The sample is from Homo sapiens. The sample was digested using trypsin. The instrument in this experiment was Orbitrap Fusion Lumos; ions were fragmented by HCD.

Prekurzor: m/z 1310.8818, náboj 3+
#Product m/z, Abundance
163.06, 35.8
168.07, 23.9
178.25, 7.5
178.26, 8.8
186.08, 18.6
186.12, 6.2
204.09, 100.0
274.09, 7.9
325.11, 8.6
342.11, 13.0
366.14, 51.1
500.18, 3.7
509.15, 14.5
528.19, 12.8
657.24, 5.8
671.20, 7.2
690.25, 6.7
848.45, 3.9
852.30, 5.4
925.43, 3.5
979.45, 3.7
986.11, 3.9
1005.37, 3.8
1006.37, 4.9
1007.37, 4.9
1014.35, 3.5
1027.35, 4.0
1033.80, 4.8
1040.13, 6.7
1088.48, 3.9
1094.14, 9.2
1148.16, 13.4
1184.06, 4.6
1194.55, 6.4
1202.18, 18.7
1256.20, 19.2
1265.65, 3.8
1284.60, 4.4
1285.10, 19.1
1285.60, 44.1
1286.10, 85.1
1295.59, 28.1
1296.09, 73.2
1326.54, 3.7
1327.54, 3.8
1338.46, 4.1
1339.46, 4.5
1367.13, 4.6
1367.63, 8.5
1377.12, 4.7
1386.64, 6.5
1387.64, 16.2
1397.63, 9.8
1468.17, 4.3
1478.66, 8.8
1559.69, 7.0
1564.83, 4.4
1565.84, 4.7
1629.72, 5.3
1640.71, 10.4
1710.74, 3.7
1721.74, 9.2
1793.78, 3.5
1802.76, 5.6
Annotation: -
Interpretation: unknown